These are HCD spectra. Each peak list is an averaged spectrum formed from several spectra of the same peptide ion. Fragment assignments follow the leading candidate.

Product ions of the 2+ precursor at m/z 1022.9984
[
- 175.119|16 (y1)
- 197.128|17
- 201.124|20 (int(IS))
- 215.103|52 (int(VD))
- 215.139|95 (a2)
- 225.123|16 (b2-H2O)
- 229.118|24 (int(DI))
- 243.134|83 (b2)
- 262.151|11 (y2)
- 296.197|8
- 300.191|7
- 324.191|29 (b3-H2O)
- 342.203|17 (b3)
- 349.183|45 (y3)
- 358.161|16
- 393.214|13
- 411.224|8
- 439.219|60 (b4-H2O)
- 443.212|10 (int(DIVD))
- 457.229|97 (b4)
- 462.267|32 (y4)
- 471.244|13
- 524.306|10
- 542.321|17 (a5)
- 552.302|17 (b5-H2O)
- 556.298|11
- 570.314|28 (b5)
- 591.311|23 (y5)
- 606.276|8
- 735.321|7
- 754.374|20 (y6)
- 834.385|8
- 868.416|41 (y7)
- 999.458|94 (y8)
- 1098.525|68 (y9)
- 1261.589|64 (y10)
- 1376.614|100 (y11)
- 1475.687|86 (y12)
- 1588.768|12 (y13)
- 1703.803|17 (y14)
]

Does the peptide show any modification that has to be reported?
No, there is none to report.

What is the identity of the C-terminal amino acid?
R, that is, arginine.

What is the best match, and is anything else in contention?
- EIVDIVDYVMNYEISSR - 99%

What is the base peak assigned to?
The peak at m/z 1376.614 is y11: the last 11 residues (DYVMNYEISSR), charge 1+.

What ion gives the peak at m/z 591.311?
Peak at m/z 591.311, assigned y5: the last 5 residues (EISSR), charge 1+.